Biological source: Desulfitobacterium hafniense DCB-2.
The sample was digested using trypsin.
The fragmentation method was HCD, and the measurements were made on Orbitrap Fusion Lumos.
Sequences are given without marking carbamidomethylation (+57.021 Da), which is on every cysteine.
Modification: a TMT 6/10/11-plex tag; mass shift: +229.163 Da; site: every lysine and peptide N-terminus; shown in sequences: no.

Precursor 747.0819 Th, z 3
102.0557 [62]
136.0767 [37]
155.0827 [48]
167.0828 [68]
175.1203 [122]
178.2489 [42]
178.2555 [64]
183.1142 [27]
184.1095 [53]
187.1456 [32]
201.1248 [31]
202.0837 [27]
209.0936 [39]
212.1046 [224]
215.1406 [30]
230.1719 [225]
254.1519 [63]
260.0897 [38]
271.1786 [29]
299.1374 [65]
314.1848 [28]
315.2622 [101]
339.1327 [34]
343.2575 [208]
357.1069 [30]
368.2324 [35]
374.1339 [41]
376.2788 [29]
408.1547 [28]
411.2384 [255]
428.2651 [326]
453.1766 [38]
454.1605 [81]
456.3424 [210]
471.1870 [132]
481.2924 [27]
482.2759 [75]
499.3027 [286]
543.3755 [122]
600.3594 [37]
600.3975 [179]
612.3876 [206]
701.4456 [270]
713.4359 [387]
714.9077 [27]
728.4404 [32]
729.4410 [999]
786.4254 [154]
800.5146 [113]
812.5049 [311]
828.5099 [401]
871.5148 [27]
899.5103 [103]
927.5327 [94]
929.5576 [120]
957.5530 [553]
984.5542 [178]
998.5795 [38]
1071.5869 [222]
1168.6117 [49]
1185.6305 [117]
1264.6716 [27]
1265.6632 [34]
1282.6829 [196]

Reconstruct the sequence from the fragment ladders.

With a charge of 3+, the precursor at m/z 747.0819 amounts to 2238.224 Da as a neutral molecule.

y series | from C-terminus | start H2O + H+ (19.018):
y1 175.1203: +156.1025 = R
y ion 428.2651: +253.1448 = a gap (could be P + R, in either order)
y ion 499.3027: +71.0376 = A
y ion 612.3876: +113.0849 = L/I
y ion 713.4359: +101.0483 = T
y ion 812.5049: +99.0690 = V
y ion 927.5327: +115.0278 = D
y ion 984.5542: +57.0215 = G
y ion 1071.5869: +87.0327 = S
y ion 1185.6305: +114.0436 = N
y ion 1282.6829: +97.0524 = P
Subtract the last y ion from the whole peptide (MH+): 956.55 = an unread stretch

Beginning at a proton (1.007), read the b ions from the N-terminus:
b1 343.2575: +342.2502 = L/I with the terminal +229.16
b2 456.3424: +113.0849 = L/I
b3 543.3755: +87.0331 = S
b4 600.3975: +57.0220 = G
b5 729.4410: +129.0435 = E
b6 828.5099: +99.0689 = V
b7 957.5530: +129.0431 = E

These steps get as far as LLSGEVEPNSGDVTLA<253.1448>R, leaving the gaps open. Leu and Ile weigh the same, so both are written L.

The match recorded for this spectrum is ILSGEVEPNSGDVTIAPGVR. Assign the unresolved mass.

253.1448: PGV, 253.143 by calculation
The whole peptide comes to 2238.206 Da, against 2238.224 measured.

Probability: 0.99
Annotated peaks:
* 175.1203 = y1
* 428.2651 = y4
* 499.3027 = y5
* 612.3876 = y6
* 713.4359 = y7
* 812.5049 = y8
* 927.5327 = y9
* 984.5542 = y10
* 1071.5869 = y11
* 1185.6305 = y12
* 1282.6829 = y13
* 343.2575 = b1
* 456.3424 = b2
* 543.3755 = b3
* 600.3975 = b4
* 729.4410 = b5
* 828.5099 = b6
* 957.5530 = b7
* 314.1848 = y3-NH3
* 411.2384 = y4-NH3
* 482.2759 = y5-NH3
* 1168.6117 = y12-NH3
* 1264.6716 = y13-H2O
* 1265.6632 = y13-NH3
* 315.2622 = a1
* 701.4456 = a5
* 800.5146 = a6
* 929.5576 = a7
* 155.0827 = int PG
* 183.1142 = int LS-H2O
* 184.1095 = int PN-CO
* 187.1456 = int TI-CO
* 201.1248 = int LS
* 202.0837 = int NS
* 212.1046 = int PN
* 215.1406 = int TI
* 254.1519 = int PGV
* 260.0897 = int SGD
* 299.1374 = int PNS
* 374.1339 = int NSGD
* 471.1870 = int PNSGD
* 102.0557 = immonium E
* 230.1719 = intact tag